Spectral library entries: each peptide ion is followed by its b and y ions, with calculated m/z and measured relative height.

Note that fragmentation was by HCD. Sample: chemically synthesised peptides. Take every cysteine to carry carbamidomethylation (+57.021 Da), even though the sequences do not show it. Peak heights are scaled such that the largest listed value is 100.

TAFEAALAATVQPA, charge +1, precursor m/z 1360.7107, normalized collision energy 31
187.108|8 = y(2)
315.166|12 = y(3)
449.203|6 = b(4)
520.240|28 = b(5)
591.277|71 = b(6)
704.361|36 = b(7)
775.398|100 = b(8)
846.436|35 = b(9)
947.483|6 = b(10)

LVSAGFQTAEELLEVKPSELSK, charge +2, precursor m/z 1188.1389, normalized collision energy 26
213.160|4 = b(2)
234.145|8 = y(2)
300.192|4 = b(3)
347.229|10 = y(3)
428.250|4 = b(5)
563.304|3 = y(5)
575.319|10 = b(6)
660.356|100 = y(6)
703.377|9 = b(7)
788.451|69 = y(7)
804.425|10 = b(8)
858.464|4 = b(16)^2
875.462|7 = b(9)
887.520|29 = y(8)
900.983|8 = y(16)^2
974.517|10 = y(17)^2
1003.028|22 = y(18)^2
1004.505|7 = b(10)
1016.562|31 = y(9)
1038.547|17 = y(19)^2
1082.063|57 = y(20)^2
1115.086|3 = b(21)^2
1129.646|21 = y(10)
1133.547|10 = b(11)
1242.730|14 = y(11)
1246.631|12 = b(12)
1359.715|7 = b(13)
1371.773|13 = y(12)
1488.758|10 = b(14)
1500.816|18 = y(13)
1571.853|18 = y(14)
1587.826|13 = b(15)
1672.900|15 = y(15)
1800.959|6 = y(16)

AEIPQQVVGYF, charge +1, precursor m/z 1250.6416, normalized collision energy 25
314.171|2 = b(3)
485.239|2 = y(4)
539.282|3 = b(5)
667.341|21 = b(6)
712.366|9 = y(6)
766.409|61 = b(7)
840.425|1 = y(7)
865.478|51 = b(8)
922.499|19 = b(9)
937.478|100 = y(8)
1050.562|12 = y(9)
1085.563|36 = b(10)